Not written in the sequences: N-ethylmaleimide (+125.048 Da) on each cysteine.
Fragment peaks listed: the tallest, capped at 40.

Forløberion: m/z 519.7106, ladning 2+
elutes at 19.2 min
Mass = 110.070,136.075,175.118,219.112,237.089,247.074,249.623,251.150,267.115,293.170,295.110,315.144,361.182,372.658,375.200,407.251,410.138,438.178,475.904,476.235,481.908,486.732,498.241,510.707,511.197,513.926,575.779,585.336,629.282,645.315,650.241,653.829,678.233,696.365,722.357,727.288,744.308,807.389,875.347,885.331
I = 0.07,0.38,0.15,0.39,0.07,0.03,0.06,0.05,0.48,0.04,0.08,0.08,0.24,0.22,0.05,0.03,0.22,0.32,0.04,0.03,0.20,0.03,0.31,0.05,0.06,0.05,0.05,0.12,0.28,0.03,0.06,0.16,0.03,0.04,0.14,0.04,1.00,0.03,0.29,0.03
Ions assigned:
175.118 → y1
361.182 → y3
498.241 → y4
249.623 → y4^2+
629.282 → y5
315.144 → y5^2+
744.308 → y6
372.658 → y6^2+
875.347 → y7
438.178 → y7^2+
295.110 → b2
410.138 → b3
678.233 → b5
727.288 → y6-17
267.115 → a2
650.241 → a5
510.707 → prec-18^2+
511.197 → prec-17^2+
247.074 → int MD
110.070 → imm H
136.075 → imm Y
ID: YMDMHGER
Confidence in the match: 0.99
Runners-up: -
Elemental formula: C42H63N13O14S2
Calculated mass: 1037.4059 Da
Mass error: +0.7 ppm
Explained intensity: 74%
Backbone bonds with an ion: 6 of 7
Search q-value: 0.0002

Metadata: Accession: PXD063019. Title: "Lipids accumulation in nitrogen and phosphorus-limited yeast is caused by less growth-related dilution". Species in the dataset: Yarrowia lipolytica and Rhodotorula toruloides. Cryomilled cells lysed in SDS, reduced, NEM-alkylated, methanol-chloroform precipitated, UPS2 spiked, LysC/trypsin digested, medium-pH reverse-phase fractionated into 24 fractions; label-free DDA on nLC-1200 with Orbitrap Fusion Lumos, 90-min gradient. Experimental condition: strain: IFO0880; material: cells; method: label-free data-dependent acquisition, Orbitrap Fusion Lumos. Proteolytic enzyme: trypsin. Ions fragmented via HCD.